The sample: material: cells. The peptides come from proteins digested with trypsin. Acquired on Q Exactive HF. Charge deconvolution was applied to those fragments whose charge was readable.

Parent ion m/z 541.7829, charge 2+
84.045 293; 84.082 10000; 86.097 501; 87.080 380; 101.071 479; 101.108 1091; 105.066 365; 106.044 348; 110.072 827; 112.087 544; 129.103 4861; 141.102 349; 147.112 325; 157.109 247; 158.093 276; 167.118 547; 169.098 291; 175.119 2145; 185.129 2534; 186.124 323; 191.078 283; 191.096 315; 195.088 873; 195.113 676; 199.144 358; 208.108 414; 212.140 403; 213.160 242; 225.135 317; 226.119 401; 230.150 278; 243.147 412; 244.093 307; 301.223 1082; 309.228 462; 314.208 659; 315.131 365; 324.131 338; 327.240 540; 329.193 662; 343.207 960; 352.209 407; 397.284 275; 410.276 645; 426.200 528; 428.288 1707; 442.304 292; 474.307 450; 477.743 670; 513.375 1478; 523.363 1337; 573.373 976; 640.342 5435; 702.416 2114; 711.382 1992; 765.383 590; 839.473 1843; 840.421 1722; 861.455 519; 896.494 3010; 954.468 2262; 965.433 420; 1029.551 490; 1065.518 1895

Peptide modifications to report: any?
No, none.

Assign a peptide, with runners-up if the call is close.
* KNEAPAEPAR - near certain

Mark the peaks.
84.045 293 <imm(E-H2O)>; 84.082 10000 <imm(K-NH3)>; 86.097 501 <?>; 87.080 380 <?>; 101.071 479 <?>; 101.108 1091 <a1>; 105.066 365 <?>; 106.044 348 <?>; 110.072 827 <?>; 112.087 544 <imm(R-NH3)>; 129.103 4861 <?>; 141.102 349 <?>; 147.112 325 <?>; 157.109 247 <y1-H2O>; 158.093 276 <y1-NH3>; 167.118 547 <?>; 169.098 291 <?>; 175.119 2145 <y1>; 185.129 2534 <?>; 186.124 323 <?>; 191.078 283 <?>; 191.096 315 <?>; 195.088 873 <?>; 195.113 676 <?>; 199.144 358 <?>; 208.108 414 <?>; 212.140 403 <?>; 213.160 242 <?>; 225.135 317 <b2-H2O>; 226.119 401 <b2-NH3>; 230.150 278 <?>; 243.147 412 <b2>; 244.093 307 <?>; 301.223 1082 <?>; 309.228 462 <?>; 314.208 659 <?>; 315.131 365 <int NEA>; 324.131 338 <?>; 327.240 540 <?>; 329.193 662 <?>; 343.207 960 <y3>; 352.209 407 <?>; 397.284 275 <?>; 410.276 645 <?>; 426.200 528 <b4-NH3>; 428.288 1707 <?>; 442.304 292 <?>; 474.307 450 <?>; 477.743 670 <y9^2+>; 513.375 1478 <?>; 523.363 1337 <?>; 573.373 976 <?>; 640.342 5435 <y6>; 702.416 2114 <?>; 711.382 1992 <y7>; 765.383 590 <?>; 839.473 1843 <?>; 840.421 1722 <y8>; 861.455 519 <?>; 896.494 3010 <?>; 954.468 2262 <y9>; 965.433 420 <?>; 1029.551 490 <?>; 1065.518 1895 <?>

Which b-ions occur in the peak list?
b2.

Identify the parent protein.
DUF3710 domain-containing protein (SRIMR7_09885, A0ABY3YWY0), residues 7 to 16.

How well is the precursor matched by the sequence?
Calculated m/z 541.7831 implies an error of -0.3 ppm.

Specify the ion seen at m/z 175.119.
m/z 175.119 = y1; the last residue (R), charge 1+.